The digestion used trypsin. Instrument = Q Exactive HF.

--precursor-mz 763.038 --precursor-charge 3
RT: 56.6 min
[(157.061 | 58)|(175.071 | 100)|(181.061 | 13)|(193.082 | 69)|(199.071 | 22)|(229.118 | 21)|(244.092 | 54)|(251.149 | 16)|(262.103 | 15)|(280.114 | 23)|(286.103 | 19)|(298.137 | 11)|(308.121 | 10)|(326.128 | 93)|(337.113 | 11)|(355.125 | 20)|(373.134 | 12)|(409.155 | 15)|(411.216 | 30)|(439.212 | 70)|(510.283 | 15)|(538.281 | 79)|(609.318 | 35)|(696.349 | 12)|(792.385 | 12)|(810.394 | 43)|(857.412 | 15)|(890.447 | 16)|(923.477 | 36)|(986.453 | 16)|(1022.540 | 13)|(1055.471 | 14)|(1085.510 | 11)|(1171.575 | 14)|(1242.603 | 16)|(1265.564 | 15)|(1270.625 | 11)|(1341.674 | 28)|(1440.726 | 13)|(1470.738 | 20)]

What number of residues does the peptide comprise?
23 residues long.

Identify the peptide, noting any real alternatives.
MGHLVASNIVDASREAGAVESSS, probability 99%

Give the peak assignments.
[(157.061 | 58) [unknown]|(175.071 | 100) [y2-H2O]|(181.061 | 13) [unknown]|(193.082 | 69) [y2]|(199.071 | 22) [unknown]|(229.118 | 21) [internal-VE]|(244.092 | 54) [unknown]|(251.149 | 16) [internal-HL]|(262.103 | 15) [y3-H2O]|(280.114 | 23) [y3]|(286.103 | 19) [unknown]|(298.137 | 11) [unknown]|(308.121 | 10) [b3-H2O]|(326.128 | 93) [b3]|(337.113 | 11) [unknown]|(355.125 | 20) [unknown]|(373.134 | 12) [unknown]|(409.155 | 15) [y4]|(411.216 | 30) [a4]|(439.212 | 70) [b4]|(510.283 | 15) [a5]|(538.281 | 79) [b5]|(609.318 | 35) [b6]|(696.349 | 12) [b7]|(792.385 | 12) [b8-H2O]|(810.394 | 43) [b8]|(857.412 | 15) [unknown]|(890.447 | 16) [b18++]|(923.477 | 36) [b9]|(986.453 | 16) [unknown]|(1022.540 | 13) [b10]|(1055.471 | 14) [unknown]|(1085.510 | 11) [unknown]|(1171.575 | 14) [unknown]|(1242.603 | 16) [unknown]|(1265.564 | 15) [y13]|(1270.625 | 11) [unknown]|(1341.674 | 28) [unknown]|(1440.726 | 13) [unknown]|(1470.738 | 20) [unknown]]

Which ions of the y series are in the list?
y2, y3, y4 and y13.